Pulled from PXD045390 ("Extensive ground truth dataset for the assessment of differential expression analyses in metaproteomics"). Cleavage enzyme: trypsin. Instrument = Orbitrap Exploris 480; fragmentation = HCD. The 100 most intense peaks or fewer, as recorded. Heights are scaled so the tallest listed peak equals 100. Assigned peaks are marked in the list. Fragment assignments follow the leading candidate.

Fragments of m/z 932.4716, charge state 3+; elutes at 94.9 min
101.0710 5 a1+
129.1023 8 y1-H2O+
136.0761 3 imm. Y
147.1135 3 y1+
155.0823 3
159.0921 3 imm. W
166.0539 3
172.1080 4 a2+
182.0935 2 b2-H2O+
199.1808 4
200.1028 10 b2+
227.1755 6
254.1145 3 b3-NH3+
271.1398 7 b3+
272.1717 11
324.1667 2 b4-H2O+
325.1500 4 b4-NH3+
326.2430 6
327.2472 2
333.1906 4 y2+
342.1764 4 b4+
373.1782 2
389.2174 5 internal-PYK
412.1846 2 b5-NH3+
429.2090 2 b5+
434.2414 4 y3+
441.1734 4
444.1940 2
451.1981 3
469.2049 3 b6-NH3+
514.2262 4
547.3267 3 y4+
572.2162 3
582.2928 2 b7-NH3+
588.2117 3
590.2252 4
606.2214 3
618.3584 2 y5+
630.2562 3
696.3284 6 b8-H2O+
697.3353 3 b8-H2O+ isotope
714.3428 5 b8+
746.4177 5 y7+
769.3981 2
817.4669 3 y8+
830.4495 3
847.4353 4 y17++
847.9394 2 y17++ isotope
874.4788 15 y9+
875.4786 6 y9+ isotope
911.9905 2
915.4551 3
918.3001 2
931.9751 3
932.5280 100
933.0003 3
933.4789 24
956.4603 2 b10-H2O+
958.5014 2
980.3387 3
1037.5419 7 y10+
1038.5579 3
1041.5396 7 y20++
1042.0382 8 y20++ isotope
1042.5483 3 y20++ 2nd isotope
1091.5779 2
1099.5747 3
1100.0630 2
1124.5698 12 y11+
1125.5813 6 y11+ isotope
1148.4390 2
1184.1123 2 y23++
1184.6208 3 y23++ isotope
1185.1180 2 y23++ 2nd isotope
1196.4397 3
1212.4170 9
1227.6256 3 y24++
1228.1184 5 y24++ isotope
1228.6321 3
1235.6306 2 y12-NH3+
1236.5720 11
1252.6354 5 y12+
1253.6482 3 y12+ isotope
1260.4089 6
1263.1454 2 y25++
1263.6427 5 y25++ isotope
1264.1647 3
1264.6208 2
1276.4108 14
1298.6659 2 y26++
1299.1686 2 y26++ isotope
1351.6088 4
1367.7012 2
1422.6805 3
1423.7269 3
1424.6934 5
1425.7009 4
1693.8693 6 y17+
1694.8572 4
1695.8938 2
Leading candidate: QAAASGLDPYKPSSGIQSYGAGAALTWK 0.99
Formula: C125H191N33O40
Error: +0.1 ppm
Explained intensity: 42%
Cleavages seen: 17 of 27
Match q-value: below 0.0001
Observed mass: 2794.393 Da
Order not shown by the fragments: Q1-A2, G6-D8, P9-K11, P12-I16, G22-A23